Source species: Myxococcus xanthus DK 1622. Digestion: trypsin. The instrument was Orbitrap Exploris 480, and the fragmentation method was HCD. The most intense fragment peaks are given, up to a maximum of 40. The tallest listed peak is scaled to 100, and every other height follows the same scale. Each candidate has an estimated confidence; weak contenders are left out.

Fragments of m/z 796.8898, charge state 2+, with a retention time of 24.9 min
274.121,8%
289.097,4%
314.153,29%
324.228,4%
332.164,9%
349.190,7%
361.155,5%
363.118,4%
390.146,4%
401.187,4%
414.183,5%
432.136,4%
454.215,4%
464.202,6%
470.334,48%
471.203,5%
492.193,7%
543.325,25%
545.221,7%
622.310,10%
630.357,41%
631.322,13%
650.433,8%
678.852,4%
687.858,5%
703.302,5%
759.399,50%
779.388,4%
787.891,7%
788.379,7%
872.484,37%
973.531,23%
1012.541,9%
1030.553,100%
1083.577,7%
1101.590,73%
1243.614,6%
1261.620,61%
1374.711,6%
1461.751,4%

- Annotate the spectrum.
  [(274.12, "int(IC[Carbamidomethyl])"), (289.10, "int(C[Carbamidomethyl]AG)"), (314.15, "b3-H2O"), (332.16, "b3"), (361.16, "int(SIC[Carbamidomethyl])"), (390.15, "int(C[Carbamidomethyl]AGT)"), (464.20, "a4"), (492.19, "b4"), (543.33, "y5"), (545.22, "b5-H2O"), (622.31, "y12-H2O²⁺"), (630.36, "y6"), (678.85, "y13-H2O²⁺"), (687.86, "y13²⁺"), (759.40, "y7"), (787.89, "prec-H2O²⁺"), (788.38, "prec-NH3²⁺"), (872.48, "y8"), (973.53, "y9"), (1012.54, "y10-H2O"), (1030.55, "y10"), (1083.58, "y11-H2O"), (1101.59, "y11"), (1243.61, "y12-H2O"), (1261.62, "y12"), (1374.71, "y13")]

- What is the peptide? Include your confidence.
  MSIC[Carbamidomethyl]AGTLESPTGIR, secure

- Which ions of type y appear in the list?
  y5, y6, y7, y8, y9, y10, y11, y12 and y13.

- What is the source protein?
  CENP-V/GFA domain-containing protein (MXAN_5524, Q1D106), residues 89 to 103.